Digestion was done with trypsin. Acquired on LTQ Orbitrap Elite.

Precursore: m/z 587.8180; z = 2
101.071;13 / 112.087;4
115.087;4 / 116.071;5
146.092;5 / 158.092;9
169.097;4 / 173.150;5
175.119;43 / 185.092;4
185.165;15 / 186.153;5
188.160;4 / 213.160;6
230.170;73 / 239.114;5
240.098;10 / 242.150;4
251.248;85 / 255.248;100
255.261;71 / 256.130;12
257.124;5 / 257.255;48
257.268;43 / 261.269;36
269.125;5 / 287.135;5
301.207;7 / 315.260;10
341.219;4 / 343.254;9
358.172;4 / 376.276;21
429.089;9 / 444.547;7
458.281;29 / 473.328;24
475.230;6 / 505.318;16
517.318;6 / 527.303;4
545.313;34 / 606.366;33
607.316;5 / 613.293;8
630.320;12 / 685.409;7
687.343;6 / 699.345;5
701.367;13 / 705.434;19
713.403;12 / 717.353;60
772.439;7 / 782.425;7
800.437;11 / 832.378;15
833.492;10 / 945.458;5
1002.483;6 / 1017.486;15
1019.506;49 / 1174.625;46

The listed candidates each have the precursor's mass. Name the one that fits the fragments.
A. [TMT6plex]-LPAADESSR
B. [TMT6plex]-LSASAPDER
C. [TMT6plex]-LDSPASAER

[TMT6plex]-LDSPASAER, listed as C.

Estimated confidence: 0.99
Peak assignments: 112.087 is imm. R-NH3, 158.092 is y1-NH3, 175.119 is y1, 230.170 is tag ion, 256.130 is int(SPA), 287.135 is y2-NH3, 315.260 is a1, 343.254 is b1, 358.172 is y3-NH3, 458.281 is b2, 517.318 is a3, 527.303 is b3-H2O, 545.313 is b3, 613.293 is y6-NH3, 630.320 is y6, 685.409 is a5, 699.345 is y7-H2O, 713.403 is b5, 717.353 is y7, 772.439 is a6, 782.425 is b6-H2O, 800.437 is b6, 832.378 is y8, 1174.625 is parent